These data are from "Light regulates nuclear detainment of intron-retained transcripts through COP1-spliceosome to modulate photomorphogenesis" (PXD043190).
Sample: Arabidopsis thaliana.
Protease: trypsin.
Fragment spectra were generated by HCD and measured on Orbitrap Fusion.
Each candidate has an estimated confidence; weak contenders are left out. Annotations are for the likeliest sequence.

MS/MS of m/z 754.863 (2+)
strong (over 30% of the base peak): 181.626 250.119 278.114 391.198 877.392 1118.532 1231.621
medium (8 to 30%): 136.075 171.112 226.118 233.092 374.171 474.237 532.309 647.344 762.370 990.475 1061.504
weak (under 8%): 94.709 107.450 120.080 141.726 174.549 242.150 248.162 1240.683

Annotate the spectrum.
248.16 (y2) | 532.31 (y5) | 647.34 (y6) | 762.37 (y7) | 877.39 (y8) | 990.48 (y9) | 1061.50 (y10) | 1118.53 (y11) | 1231.62 (y12) | 278.11 (b2) | 391.20 (b3) | 374.17 (b3-NH3) | 250.12 (a2) | 171.11 (int(LG)) | 242.15 (int(LGA)) | 136.08 (immonium Y)

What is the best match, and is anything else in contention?
NYLGALDDDGNLTK - very strong